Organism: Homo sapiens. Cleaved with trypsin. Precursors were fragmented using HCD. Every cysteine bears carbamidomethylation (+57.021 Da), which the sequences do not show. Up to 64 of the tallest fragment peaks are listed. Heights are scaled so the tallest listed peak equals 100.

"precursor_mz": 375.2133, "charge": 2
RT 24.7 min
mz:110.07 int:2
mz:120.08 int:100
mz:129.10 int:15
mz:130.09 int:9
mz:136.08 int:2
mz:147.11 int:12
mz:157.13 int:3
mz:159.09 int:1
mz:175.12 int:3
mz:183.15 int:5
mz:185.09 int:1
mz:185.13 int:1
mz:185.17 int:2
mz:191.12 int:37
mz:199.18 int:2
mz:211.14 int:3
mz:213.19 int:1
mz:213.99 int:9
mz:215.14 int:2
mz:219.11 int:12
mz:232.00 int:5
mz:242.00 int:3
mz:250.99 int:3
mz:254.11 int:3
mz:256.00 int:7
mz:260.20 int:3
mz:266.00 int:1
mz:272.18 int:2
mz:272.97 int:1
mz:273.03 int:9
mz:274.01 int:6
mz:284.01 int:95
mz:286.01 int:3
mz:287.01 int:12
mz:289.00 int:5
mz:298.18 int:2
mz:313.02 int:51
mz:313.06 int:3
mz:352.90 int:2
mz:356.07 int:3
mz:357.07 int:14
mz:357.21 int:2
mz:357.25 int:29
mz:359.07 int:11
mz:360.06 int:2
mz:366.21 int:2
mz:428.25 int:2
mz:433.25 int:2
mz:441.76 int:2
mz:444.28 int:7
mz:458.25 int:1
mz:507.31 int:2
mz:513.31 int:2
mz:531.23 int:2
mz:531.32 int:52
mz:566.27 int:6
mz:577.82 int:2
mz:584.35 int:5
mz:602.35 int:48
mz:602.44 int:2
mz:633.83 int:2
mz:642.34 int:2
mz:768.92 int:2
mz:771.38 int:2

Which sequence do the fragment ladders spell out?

The uncharged mass of the precursor at m/z 375.2133 (2+) is 748.412 Da.

y-ion ladder, read starting at the C-terminus, from H2O plus a proton (19.018):
y1 147.11: +128.09 = K
y2 260.20: +113.09 = L/I
y3 357.25: +97.05 = P
y4 444.28: +87.03 = S
y5 531.32: +87.04 = S
y6 602.35: +71.03 = A
From the last y ion to the intact peptide (MH+): 147.07 = F

The matched sequence, FASSPLK, has a theoretical mass of 748.412 Da. Telling L from I takes more than these masses.

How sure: high
Fragment assignments:
ion	m/z
y1	147.11
y2	260.20
y3	357.25
y4	444.28
y5	531.32
y6	602.35
b2	219.11
y1-18	129.10
y1-17	130.09
y5-18	513.31
y6-18	584.35
a2	191.12
precursor-18^2	366.21
internal PL-28	183.15
internal SP	185.09
internal PL	211.14
internal SPL	298.18
immonium F	120.08